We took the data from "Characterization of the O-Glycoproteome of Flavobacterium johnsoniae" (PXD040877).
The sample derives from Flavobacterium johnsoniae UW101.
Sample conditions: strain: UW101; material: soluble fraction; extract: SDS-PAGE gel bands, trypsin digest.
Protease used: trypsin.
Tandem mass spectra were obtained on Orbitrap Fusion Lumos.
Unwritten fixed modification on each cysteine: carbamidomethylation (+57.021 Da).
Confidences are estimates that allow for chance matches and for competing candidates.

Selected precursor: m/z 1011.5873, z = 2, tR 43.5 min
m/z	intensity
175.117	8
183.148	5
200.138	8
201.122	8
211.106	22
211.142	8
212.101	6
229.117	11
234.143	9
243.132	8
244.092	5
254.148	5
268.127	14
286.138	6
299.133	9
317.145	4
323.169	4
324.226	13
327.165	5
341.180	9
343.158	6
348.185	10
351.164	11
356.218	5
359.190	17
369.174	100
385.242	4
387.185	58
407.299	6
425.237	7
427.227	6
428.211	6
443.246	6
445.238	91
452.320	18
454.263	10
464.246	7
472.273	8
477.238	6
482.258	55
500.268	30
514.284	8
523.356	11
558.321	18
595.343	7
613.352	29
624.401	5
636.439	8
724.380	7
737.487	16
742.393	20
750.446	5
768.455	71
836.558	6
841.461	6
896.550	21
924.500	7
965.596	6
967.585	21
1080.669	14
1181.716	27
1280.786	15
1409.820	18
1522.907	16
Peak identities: 234.143 [y2], 348.185 [y3], 445.238 [y4], 558.321 [y5], 768.455 [y7], 896.550 [y8], 967.585 [y9], 1080.669 [y10], 1181.716 [y11], 1280.786 [y12], 1409.820 [y13], 1522.907 [y14], 229.117 [b2], 286.138 [b3], 387.185 [b4], 500.268 [b5], 613.352 [b6], 742.393 [b7], 841.461 [b8], 427.227 [y4-H2O], 428.211 [y4-NH3], 750.446 [y7-H2O], 211.106 [b2-H2O], 268.127 [b3-H2O], 369.174 [b4-H2O], 482.258 [b5-H2O], 595.343 [b6-H2O], 724.380 [b7-H2O], 924.500 [b9-H2O], 201.122 [a2], 359.190 [a4], 472.273 [a5], 183.148 [internal PI-CO], 200.138 [internal AK], 211.142 [internal PI], 212.101 [internal PN], 243.132 [internal LE], 299.133 [internal PNS], 324.226 [internal PIL], 356.218 [internal ILE], 385.242 [internal GTIL], 443.246 [internal LEVT], 452.320 [internal KPIL]
Top hit: [Acetyl]-VSGTILEVTLAKPILPNSK
Reliability: 90%
Chemical formula: C92H160N22O28
Theoretical neutral mass: 2021.1772 Da
Backbone bonds with an ion: 15 of 18
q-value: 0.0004
From protein: Peptidase family M1, membrane alanine aminopeptidase (Fjoh_1191, A5FKP8)
Protein positions: 150-168
Stretches of unproven order: V1-S2, P13-I14, S18-K19